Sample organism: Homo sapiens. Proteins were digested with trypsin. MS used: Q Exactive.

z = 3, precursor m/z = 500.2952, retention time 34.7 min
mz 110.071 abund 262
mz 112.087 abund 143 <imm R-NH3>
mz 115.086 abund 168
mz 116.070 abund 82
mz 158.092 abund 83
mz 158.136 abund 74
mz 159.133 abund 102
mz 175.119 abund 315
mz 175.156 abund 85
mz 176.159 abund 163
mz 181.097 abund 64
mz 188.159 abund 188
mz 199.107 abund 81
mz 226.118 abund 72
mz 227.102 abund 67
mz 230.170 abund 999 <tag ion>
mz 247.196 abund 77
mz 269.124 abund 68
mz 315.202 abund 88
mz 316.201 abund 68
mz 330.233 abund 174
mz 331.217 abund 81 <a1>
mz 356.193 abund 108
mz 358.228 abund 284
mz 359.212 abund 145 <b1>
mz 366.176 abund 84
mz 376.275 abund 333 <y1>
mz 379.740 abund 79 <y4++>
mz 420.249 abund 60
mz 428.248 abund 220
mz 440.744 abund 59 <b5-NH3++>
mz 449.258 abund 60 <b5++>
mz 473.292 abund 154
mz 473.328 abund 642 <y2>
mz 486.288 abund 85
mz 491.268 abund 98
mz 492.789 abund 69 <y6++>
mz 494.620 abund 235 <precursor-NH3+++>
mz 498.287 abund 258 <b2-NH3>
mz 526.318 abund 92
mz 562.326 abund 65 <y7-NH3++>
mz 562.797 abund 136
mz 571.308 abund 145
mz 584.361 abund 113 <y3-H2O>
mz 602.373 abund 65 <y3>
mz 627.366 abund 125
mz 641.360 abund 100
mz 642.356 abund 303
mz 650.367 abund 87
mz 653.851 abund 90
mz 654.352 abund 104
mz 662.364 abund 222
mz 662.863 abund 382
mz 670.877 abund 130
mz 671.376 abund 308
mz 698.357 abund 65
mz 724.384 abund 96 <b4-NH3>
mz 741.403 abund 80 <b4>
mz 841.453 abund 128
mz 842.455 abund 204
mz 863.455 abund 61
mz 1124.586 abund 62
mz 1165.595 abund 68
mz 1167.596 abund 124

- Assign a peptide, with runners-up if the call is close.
  1) [+229.1629]-ERPEREPK[+229.1629], very strong, 99%